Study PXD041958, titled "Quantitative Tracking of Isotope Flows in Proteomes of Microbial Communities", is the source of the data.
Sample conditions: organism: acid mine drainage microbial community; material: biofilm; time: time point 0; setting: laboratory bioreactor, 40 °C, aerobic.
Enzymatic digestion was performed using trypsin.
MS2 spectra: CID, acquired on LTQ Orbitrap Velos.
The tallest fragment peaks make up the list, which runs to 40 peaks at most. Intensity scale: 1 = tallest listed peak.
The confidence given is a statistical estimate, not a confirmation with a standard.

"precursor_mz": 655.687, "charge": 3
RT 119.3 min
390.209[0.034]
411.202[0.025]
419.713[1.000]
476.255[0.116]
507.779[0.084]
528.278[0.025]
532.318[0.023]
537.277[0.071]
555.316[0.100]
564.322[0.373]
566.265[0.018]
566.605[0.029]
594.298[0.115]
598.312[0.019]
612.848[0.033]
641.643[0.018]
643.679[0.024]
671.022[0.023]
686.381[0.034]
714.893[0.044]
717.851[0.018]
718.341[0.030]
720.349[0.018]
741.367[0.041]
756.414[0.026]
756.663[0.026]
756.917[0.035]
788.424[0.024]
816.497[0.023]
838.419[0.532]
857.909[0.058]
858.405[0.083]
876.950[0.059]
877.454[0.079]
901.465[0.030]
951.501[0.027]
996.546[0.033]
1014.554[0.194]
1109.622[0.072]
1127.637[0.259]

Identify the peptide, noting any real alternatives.
VLTLVDEMLLPFGFTNR, probability 99%

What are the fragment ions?
390.209 is y3, 411.202 is y7-NH3++, 419.713 is y7++, 476.255 is y8++, 537.277 is y4, 594.298 is y5, 598.312 is y10++, 720.349 is y12++, 741.367 is y6, 838.419 is y7, 876.950 is y15++, 877.454 is y15++ M+1, 901.465 is b8, 951.501 is y8, 996.546 is b9-H2O, 1014.554 is b9, 1109.622 is b10-H2O, 1127.637 is b10

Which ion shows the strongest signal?
The identity of the m/z 419.713 peak is y7++: the last 7 residues (PFGFTNR), charge 2+.

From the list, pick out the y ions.
y3, y4, y5, y6, y7, y8, y10, y12 and y15.

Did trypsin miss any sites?
No.

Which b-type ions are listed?
b8, b9 and b10.